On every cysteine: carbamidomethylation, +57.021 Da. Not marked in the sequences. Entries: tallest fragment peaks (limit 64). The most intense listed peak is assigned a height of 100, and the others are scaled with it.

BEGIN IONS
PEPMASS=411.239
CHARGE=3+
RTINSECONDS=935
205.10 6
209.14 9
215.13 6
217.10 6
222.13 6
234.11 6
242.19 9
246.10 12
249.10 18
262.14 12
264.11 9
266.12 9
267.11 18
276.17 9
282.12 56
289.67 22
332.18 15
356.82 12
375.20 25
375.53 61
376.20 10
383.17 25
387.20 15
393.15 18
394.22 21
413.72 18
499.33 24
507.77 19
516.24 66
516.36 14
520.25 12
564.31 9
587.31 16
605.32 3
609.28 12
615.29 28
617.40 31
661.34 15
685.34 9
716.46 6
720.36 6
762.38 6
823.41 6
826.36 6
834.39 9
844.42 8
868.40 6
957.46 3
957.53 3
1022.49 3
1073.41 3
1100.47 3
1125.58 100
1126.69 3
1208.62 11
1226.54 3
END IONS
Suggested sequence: RETEVTQLKK (0.90)
Mods: none
Backbone bonds with an ion: 4 of 9
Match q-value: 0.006
Annotated peaks:
* 387.20 = b3
* 499.33 = y4-NH3
* 516.24 = b4
* 617.40 = y5
* 716.46 = y6
* 844.42 = b7

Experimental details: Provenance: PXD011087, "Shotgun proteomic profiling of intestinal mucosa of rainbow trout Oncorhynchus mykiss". The specimen is from Oncorhynchus mykiss. Experimental condition: material: posterior intestinal mucosa; treatment: Yersinia ruckeri biotype 1 (CSF007-82) bath exposure; time: 3 days post exposure; extract: FASP tryptic digest. Proteolysis: trypsin. Recorded on TripleTOF 5600.